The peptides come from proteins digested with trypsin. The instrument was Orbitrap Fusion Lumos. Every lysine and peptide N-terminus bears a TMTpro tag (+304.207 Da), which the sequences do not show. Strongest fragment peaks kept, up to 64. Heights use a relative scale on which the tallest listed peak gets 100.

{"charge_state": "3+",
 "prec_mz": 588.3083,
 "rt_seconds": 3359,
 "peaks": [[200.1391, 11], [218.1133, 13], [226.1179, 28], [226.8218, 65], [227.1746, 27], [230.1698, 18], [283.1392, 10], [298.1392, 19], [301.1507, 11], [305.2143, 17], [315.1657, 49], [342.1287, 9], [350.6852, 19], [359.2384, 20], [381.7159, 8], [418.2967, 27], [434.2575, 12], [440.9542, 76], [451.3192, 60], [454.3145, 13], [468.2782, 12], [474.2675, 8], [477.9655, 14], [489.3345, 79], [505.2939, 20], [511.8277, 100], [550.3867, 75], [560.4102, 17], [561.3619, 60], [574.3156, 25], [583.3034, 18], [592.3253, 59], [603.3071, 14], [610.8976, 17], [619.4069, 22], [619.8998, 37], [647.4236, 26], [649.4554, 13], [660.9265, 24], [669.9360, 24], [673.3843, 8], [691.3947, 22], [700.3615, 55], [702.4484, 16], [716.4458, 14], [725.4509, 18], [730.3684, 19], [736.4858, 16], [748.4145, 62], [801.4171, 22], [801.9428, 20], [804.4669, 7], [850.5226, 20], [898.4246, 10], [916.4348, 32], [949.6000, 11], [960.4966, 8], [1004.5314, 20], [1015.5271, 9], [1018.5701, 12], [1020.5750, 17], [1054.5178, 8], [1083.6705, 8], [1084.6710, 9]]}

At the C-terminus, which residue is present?
R (arginine).

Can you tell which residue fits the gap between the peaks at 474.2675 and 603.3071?
That is a gap of 129.0396, so it matches glutamate (E) (residue mass 129.0426).

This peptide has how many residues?
Its length is 14 residues.

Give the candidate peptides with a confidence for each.
EASVGVDTPEDLAR
Assignment confidence: secure
Next best: nothing close

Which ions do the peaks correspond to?
b5 (748.4145), b3 (592.3253), y6 (700.3615), int ASVG (315.1657), y8 (916.4348), b3-18 (574.3156), b4 (691.3947), y7 (801.4171), b2 (505.2939), y3 (359.2384), y6^2 (350.6852), intact tag (305.2143), y5 (603.3071), b1 (434.2575), y8-18 (898.4246), int PED (342.1287), b4-18 (673.3843), y4 (474.2675), y10-18 (1054.5178)

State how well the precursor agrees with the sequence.
Error in ppm: -2.2 (calculated m/z 588.3096).

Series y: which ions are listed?
y3, y4, y5, y6, y7 and y8.

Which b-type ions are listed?
b1, b2, b3, b4 and b5.

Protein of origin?
3-deoxy-manno-octulosonate cytidylyltransferase (kdsB, Q6MPP1), residues 224 to 237.